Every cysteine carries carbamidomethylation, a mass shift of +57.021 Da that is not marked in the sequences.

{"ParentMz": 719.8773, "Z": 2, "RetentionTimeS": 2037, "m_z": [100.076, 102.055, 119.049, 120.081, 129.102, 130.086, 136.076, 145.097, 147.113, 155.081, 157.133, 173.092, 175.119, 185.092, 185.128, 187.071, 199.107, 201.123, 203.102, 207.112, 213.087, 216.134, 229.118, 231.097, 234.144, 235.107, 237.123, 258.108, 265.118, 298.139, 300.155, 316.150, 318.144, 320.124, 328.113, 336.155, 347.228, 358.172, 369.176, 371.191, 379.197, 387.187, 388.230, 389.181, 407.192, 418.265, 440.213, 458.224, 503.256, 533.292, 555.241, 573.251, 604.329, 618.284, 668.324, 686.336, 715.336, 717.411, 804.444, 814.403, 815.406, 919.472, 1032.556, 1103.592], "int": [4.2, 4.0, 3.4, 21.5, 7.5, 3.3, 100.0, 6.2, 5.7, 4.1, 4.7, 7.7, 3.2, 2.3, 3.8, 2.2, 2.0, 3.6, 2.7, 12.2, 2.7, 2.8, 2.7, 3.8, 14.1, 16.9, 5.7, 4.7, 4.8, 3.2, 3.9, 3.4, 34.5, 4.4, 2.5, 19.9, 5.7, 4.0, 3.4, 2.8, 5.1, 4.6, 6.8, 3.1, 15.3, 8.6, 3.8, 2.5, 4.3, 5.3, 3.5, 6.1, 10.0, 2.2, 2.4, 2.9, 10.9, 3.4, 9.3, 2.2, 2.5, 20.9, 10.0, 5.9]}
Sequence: ATYAIDAISDAISK 99%
Chemical formula: C63H103N15O23 | Cleavages seen: 10 of 13 | Cleavage: one end was not made by the enzyme | Order not shown by the fragments: A1-T2, A7-S9
Peak assignments:
y1 +K: 147.113
y2 +S: 234.144
y3 +I: 347.228
y4 +A: 418.265
y5 +D: 533.292
y8 +AIS: 804.444
y9 +D: 919.472
y10 +I: 1032.556
y11 +A: 1103.592
b2 +AT: 173.092
b3 +Y: 336.155
b4 +A: 407.192
y1-H2O: 129.102
y1-NH3: 130.086
y2-H2O: 216.134
b2-H2O: 155.081
b3-H2O: 318.144
b4-H2O: 389.181
a2: 145.097
a4: 379.197
internal AI-CO: 157.133
internal AI: 185.128
internal DA: 187.071
internal IS: 201.123
internal YA-CO: 207.112
internal ID: 229.118
internal YA: 235.107
internal TY-CO: 237.123
internal TY: 265.118
internal ISD-H2O: 298.139
internal AID: 300.155
internal ISD: 316.150
internal AIDA: 371.191
internal DAIS: 387.187
imm. Y: 136.076

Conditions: Protease used: trypsin. The peptide ions were fragmented by HCD; the mass spectrometer was Q Exactive.